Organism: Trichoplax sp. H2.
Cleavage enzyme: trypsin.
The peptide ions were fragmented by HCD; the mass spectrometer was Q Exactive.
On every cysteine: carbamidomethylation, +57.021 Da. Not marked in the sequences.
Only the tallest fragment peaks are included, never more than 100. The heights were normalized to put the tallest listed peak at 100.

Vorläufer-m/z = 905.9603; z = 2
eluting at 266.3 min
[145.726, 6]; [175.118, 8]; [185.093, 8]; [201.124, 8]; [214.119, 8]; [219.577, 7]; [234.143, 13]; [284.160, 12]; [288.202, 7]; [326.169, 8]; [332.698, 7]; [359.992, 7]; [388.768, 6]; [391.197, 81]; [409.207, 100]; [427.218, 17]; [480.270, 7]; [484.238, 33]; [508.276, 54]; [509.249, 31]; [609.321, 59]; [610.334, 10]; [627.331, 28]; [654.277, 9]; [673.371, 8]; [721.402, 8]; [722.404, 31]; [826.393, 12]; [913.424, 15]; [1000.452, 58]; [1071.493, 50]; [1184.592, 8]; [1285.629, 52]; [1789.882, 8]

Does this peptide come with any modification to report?
Yes, this peptide has cyclisation to pyroglutamate on the N-terminus.

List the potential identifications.
[Gln->pyro-Glu]-QITTVTLASSNVESYSK
Certainty: high

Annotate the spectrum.
* 409.21 = b4-H2O
* 609.32 = b6-H2O
* 1000.45 = y9
* 508.28 = b5-H2O
* 1285.63 = y12
* 1071.49 = y10
* 484.24 = y4
* 722.40 = b7-H2O
* 627.33 = b6
* 427.22 = b4
* 913.42 = y8
* 234.14 = y2
* 826.39 = y7
* 1184.59 = y11
* 326.17 = b3
* 214.12 = NV internal
* 201.12 = TV internal

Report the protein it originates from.
Dolichyl-diphosphooligosaccharide--protein glycosyltransferase subunit 1 (TRIADDRAFT_56383, B3RXZ4, Trichoplax adhaerens), residues 121 to 137.

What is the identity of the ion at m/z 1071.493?
That peak, m/z 1071.493, is y10: the last 10 residues (ASSNVESYSK), charge 1+.